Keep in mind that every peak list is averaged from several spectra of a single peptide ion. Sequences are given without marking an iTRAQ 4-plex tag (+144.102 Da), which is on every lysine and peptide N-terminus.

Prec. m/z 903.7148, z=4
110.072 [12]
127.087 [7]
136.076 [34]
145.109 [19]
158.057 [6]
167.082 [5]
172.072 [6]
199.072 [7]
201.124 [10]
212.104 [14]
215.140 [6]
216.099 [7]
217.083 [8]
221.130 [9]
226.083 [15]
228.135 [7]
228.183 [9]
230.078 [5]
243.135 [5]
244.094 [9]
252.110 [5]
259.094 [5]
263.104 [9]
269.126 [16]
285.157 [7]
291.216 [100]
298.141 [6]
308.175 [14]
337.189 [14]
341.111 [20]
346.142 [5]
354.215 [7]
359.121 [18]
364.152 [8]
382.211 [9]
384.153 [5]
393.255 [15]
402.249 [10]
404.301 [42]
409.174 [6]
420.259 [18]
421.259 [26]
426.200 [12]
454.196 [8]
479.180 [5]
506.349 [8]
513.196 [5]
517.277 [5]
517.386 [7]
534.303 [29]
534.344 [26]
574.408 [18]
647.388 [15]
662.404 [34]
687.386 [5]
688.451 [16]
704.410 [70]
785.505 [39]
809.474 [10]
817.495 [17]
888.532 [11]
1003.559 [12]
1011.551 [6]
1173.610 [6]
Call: YLLQFSNYINENNNHNLDDITFPNGLIK, probability 90%
Mods: only the fixed ones
Matched intensity: 56%
Bond coverage: 12 of 27
Marked peaks:
110.072 [12] (immonium H)
127.087 [7] (?)
136.076 [34] (immonium Y)
145.109 [19] (whole tag)
158.057 [6] (?)
167.082 [5] (?)
172.072 [6] (int(NG))
199.072 [7] (?)
201.124 [10] (?)
212.104 [14] (int(PN))
215.140 [6] (int(IT))
216.099 [7] (int(NE-CO))
217.083 [8] (?)
221.130 [9] (?)
226.083 [15] (int(NE-H2O))
228.135 [7] (int(IN))
228.183 [9] (?)
230.078 [5] (?)
243.135 [5] (?)
244.094 [9] (int(NE))
252.110 [5] (int(NH))
259.094 [5] (?)
263.104 [9] (?)
269.126 [16] (int(PNG))
285.157 [7] (int(NGL))
291.216 [100] (y1)
298.141 [6] (?)
308.175 [14] (b1)
337.189 [14] (?)
341.111 [20] (?)
346.142 [5] (?)
354.215 [7] (?)
359.121 [18] (?)
364.152 [8] (?)
382.211 [9] (int(PNGL))
384.153 [5] (?)
393.255 [15] (y6(2+))
402.249 [10] (?)
404.301 [42] (y2)
409.174 [6] (?)
420.259 [18] (?)
421.259 [26] (b2)
426.200 [12] (?)
454.196 [8] (?)
479.180 [5] (?)
506.349 [8] (a3)
513.196 [5] (?)
517.277 [5] (?)
517.386 [7] (y3)
534.303 [29] (?)
534.344 [26] (b3)
574.408 [18] (y4)
647.388 [15] (?)
662.404 [34] (b4)
687.386 [5] (?)
688.451 [16] (y5)
704.410 [70] (?)
785.505 [39] (y6)
809.474 [10] (b5)
817.495 [17] (?)
888.532 [11] (?)
1003.559 [12] (?)
1011.551 [6] (?)
1173.610 [6] (b8)

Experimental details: The sample was taken from Plasmodium falciparum. Fragmentation: HCD.